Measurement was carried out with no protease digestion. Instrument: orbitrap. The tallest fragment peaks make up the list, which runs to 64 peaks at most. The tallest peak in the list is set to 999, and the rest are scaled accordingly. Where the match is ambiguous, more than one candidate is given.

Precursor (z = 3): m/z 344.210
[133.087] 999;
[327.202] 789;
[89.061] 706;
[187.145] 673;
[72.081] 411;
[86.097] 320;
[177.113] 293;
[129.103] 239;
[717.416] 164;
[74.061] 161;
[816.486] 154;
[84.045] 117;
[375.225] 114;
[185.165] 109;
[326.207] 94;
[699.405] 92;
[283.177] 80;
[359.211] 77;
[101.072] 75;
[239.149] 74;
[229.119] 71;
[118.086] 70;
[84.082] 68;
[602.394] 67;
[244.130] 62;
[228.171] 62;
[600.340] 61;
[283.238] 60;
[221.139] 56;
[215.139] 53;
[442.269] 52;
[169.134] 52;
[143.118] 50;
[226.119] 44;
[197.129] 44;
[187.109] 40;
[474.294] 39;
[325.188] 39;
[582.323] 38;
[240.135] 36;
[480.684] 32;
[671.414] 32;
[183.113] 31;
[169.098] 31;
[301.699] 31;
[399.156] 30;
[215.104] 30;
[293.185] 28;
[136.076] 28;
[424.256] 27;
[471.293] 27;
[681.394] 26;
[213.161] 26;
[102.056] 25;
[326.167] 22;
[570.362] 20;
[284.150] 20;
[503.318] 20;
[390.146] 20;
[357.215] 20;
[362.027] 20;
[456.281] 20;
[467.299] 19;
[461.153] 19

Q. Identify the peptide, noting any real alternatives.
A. TIVDKVKEV (prob. 99%)

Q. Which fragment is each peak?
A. 72.081 -> immonium V; 74.061 -> a(1); 84.045 -> immonium E-H2O; 84.082 -> immonium K-NH3; 86.097 -> immonium L/I; 102.056 -> immonium E; 118.086 -> y(1); 187.145 -> a(2); 197.129 -> b(2)-H2O; 215.139 -> b(2); 229.119 -> y(2)-H2O; 293.185 -> y(5)-NH3^2+; 301.699 -> y(5)^2+; 357.215 -> y(3)-H2O; 359.211 -> y(6)^2+; 375.225 -> y(3); 442.269 -> int VDKV; 456.281 -> y(4)-H2O; 471.293 -> int DKVK; 474.294 -> y(4); 602.394 -> y(5); 699.405 -> y(6)-H2O; 717.416 -> y(6); 816.486 -> y(7)

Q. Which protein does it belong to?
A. Phosphopantothenoylcysteine decarboxylase (PPCDC, Q96CD2), residues 186 to 194.